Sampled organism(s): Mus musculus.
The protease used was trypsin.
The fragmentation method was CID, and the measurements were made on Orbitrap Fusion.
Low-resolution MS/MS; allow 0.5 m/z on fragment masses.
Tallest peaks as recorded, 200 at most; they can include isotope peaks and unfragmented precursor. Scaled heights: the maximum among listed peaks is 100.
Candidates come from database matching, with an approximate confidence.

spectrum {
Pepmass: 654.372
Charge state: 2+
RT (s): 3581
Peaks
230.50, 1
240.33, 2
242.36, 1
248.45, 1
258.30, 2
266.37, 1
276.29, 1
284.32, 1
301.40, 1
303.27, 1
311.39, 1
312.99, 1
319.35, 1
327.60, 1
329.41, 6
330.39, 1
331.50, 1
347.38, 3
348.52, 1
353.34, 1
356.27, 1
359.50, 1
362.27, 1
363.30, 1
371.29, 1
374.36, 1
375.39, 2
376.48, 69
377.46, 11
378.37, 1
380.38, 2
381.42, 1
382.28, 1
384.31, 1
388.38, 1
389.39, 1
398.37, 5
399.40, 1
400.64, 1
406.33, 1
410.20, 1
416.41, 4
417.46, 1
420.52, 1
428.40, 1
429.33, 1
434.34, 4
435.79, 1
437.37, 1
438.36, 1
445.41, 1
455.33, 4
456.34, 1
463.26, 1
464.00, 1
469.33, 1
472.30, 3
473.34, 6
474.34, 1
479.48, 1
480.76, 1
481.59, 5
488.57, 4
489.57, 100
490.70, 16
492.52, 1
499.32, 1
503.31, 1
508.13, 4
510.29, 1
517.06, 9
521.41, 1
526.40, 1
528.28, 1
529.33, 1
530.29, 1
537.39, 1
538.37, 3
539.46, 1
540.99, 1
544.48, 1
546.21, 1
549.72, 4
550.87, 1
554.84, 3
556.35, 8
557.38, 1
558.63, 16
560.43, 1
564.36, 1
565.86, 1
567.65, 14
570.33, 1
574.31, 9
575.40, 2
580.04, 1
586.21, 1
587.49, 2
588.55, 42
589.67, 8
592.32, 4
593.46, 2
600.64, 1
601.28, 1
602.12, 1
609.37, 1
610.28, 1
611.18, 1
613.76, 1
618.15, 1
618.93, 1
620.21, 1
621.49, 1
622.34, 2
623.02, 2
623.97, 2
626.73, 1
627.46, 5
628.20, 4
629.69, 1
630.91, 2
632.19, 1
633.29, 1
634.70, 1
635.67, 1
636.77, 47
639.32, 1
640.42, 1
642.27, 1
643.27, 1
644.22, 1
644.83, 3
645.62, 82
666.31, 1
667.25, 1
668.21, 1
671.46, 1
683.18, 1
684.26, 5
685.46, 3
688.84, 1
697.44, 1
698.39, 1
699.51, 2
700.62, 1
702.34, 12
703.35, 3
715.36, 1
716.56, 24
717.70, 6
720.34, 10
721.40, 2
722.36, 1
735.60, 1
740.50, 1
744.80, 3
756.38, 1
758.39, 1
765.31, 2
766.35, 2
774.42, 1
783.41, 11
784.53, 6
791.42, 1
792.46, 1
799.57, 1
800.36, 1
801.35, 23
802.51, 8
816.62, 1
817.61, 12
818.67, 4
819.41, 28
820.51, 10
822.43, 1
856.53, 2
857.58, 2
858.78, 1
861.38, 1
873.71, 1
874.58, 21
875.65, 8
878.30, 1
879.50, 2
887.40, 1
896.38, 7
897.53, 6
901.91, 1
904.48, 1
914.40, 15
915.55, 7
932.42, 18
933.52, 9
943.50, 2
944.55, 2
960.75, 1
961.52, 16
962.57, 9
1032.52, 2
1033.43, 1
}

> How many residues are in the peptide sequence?
The peptide has 11 residues.

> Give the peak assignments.
ion	m/z
y1 +K[+229.1629]	376.48
y2 +L	489.57
y3 +V	588.55
y4 +Q	716.56
y5 +T	817.61
y6 +G	874.58
y7 +S	961.52
y8^2+ +A	517.06
y9^2+ +T	567.65
b4	347.38
b5 +S	434.34
b7 +GT	592.32
b8 +Q	720.34
b9 +V	819.41
b10 +L	932.42
y6-17	857.58
b3-18	258.30
b6-18	473.34
b7-18	574.31
b8-18	702.34
b9-18	801.35
b10-18	914.40
prec-18^2+	645.62
y1 iso1	377.46
b6-18 iso1	474.34
y2 iso1	490.70
b7-18 iso1	575.40
y3 iso1	589.67
b7 iso1	593.46
y4 iso1	717.70
b8 iso1	721.40
y5 iso1	818.67
b9 iso1	820.51
y6-17 iso1	858.78
y6 iso1	875.65
b10 iso1	933.52
y7 iso1	962.57

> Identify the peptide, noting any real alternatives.
SSTASGTQVLK[+229.1629]
Estimated confidence: firm, 99%

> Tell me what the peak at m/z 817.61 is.
m/z 817.61, ion y5, the last 5 residues (TQVLK), charge 1+.

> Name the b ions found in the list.
b4, b5, b7, b8, b9 and b10.